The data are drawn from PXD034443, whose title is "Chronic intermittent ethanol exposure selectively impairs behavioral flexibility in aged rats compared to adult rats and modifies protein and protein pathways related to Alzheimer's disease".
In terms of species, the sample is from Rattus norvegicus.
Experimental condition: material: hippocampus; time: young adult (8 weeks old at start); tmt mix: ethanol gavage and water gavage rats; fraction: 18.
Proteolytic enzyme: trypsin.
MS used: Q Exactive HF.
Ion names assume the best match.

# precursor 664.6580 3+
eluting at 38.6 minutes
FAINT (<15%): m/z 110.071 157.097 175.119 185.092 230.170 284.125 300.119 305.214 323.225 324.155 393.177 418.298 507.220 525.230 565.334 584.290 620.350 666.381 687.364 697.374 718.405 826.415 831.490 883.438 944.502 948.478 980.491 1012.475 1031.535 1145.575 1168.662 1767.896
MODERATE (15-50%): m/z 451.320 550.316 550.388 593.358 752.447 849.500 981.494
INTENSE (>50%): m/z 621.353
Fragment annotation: [(110.071, "H immonium"), (175.119, "y1"), (305.214, "tag ion"), (418.298, "b1"), (565.334, "b2"), (584.290, "y5"), (666.381, "b3"), (697.374, "y6"), (826.415, "b4"), (883.438, "y8"), (948.478, "b6-64"), (980.491, "y9"), (1012.475, "b6")]
First choice: (+304.21)-IM(+15.99)TC(+57.02)ADPGEITNGHR
Reliability: firm, 99%
PTMs: a TMTpro tag on the N-terminus, oxidation on M2 and carbamidomethylation on C4 | Elemental formula: C75[13C]7H135N23[15N]2O28S2 | Mass error: -0.2 ppm | Explained intensity: 19% | From protein: Seizure 6-like protein 2 (Sez6l2, A6I9J3) | Neutral mass: 1990.952 Da | Residues the ladder does not order: A5-D6, G8-E9, T11-H14
Further peaks fit a co-eluting peptide: (+304.21)-TSGAPPESNPSDVK(+304.21)/3 at m/z 665.36, with y1 451.320, b3 550.316, y2 550.388, b4 621.353, b5 718.405, y4 752.447, y5 849.500, b7 944.502, b8 1031.535, b9 1145.575